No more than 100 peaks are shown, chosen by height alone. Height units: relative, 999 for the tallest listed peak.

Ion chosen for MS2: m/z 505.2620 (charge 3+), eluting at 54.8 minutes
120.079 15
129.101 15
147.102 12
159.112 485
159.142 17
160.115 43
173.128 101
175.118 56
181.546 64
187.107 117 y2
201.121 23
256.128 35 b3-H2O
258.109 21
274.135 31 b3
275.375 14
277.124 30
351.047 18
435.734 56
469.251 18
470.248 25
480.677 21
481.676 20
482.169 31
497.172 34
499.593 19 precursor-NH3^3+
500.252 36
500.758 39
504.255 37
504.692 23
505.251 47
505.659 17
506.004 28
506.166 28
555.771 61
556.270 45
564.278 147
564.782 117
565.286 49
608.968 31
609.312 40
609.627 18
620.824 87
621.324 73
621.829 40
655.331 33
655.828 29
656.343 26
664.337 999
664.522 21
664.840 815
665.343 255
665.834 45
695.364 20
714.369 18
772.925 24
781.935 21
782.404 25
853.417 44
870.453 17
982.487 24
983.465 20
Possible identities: {"ATTIC(cam)LLPPC(cam)ISPA": "toss-up"}

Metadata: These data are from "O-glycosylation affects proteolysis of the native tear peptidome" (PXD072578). Material from Homo sapiens was analysed. Endogenous (native) tear fluid peptides were profiled to characterise circulating O-glycopeptides and how O-glycan proximity affects proteolytic cleavage. Tear fluid from two individual donors and one pooled sample was analysed label-free without enzymatic digestion. Recorded for this sample: material: tear fluid; extract: endogenous peptides (10 kDa filtrate). Protease treatment was omitted before the peptides were measured. The mass spectrometer used was Orbitrap Eclipse, with HCD as the fragmentation method.